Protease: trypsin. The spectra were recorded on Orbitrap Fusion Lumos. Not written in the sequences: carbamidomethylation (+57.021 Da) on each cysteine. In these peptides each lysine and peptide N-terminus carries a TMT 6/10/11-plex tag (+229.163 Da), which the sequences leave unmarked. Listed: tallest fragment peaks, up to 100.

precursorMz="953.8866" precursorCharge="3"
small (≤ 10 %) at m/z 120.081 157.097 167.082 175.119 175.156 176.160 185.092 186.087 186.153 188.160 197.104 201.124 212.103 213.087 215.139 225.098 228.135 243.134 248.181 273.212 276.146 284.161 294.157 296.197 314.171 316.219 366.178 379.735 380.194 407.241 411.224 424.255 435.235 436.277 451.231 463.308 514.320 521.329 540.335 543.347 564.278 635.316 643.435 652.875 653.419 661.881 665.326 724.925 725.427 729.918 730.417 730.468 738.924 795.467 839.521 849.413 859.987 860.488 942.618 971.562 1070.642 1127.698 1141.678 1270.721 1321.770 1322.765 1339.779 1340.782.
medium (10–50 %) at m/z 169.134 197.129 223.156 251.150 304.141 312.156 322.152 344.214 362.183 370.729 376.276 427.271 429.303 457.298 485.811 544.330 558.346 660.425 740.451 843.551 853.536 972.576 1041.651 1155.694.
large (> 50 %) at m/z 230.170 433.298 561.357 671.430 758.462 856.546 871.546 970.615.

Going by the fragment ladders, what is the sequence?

Taking the precursor at m/z 953.8866 with its charge of 3+, we get a neutral mass of 2858.638 Da.

y series from the C-terminal end, starting value H2O + H+ (19.018):
y1 376.276: +357.258 = K(+229.16)
y2 433.298: +57.022 = G
y3 561.357: +128.059 = Q
y4 660.425: +99.068 = V
y6 856.546: +196.121 = perhaps P + V (order unknown)
y8 1070.642: +214.096 = perhaps D + V (order unknown)
y9 1141.678: +71.036 = A
y10 1270.721: +129.043 = E
Gap between the last y ion and the whole peptide (MH+): 1588.92 = a gap that this step does not resolve

b series, read from the N-terminus, beginning at a proton (1.007):
b1 344.214: +343.207 = N with the terminal +229.16
b2 457.298: +113.084 = L/I
b3 558.346: +101.048 = T
b4 671.430: +113.084 = L/I
b5 758.462: +87.032 = S
b6 871.546: +113.084 = L/I
b7 970.615: +99.069 = V
b8 1041.651: +71.036 = A
b9 1155.694: +114.043 = N
b11 1339.779: +184.085 = perhaps P + S (order unknown)

From b 1339.779, y 1270.721 and the neutral mass: 250.15 = perhaps H + L/I (order unknown)

That gives NLTLSLVAN<184.085><250.15>EA<214.096><196.121>VQGK; these steps do not settle the rest. Leu and Ile weigh the same, so both are written L.

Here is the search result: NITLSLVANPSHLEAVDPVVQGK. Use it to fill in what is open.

PS weighs 184.085, for the gap of 184.085.
HL weighs 250.143, for the gap of 250.15.
VD weighs 214.095, for the gap of 214.096.
PV weighs 196.121, for the gap of 196.121.
The peptide's calculated mass is 2858.627 Da.

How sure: 0.99
What each peak is: {"int. PS-28": 157.097, "int. PS-18": 167.082, "int. PV-28": 169.134, "int. PS": 185.092, "int. AN": 186.087, "int. SH-28": 197.104, "int. PV": 197.129, "int. LS": 201.124, "int. NP": 212.103, "int. DP": 213.087, "int. IT": 215.139, "int. HL-28": 223.156, "int. SH": 225.098, "int. VQ": 228.135, "intact tag": 230.170, "int. LE": 243.134, "int. HL": 251.150, "int. PVV": 296.197, "int. PSH-18": 304.141, "int. VDP": 312.156, "int. LEA": 314.171, "a1": 316.219, "int. PSH": 322.152, "b1": 344.214, "int. HLE-18": 362.183, "y1": 376.276, "int. HLE": 380.194, "int. VDPV": 411.224, "int. PVVQ": 424.255, "a2": 429.303, "y2": 433.298, "int. PSHL": 435.235, "int. HLEA": 451.231, "b2": 457.298, "b3-18": 540.335, "y3-18": 543.347, "y3-17": 544.330, "b3": 558.346, "y3": 561.357, "int. PSHLE": 564.278, "int. PSHLEA": 635.316, "a4": 643.435, "b4-18": 653.419, "y4": 660.425, "b4": 671.430, "b12-18(2+)": 729.918, "b12-17(2+)": 730.417, "a5": 730.468, "b12(2+)": 738.924, "b5-18": 740.451, "b5": 758.462, "b13(2+)": 795.467, "y6-17": 839.521, "a6": 843.551, "b6-18": 853.536, "y6": 856.546, "b14(2+)": 859.987, "b14(2+) M+1": 860.488, "b6": 871.546, "a7": 942.618, "b7": 970.615, "b8": 1041.651, "y8": 1070.642, "a9": 1127.698, "y9": 1141.678, "b9": 1155.694, "y10": 1270.721, "b11-18": 1321.770, "b11-17": 1322.765, "b11": 1339.779, "b11 M+1": 1340.782}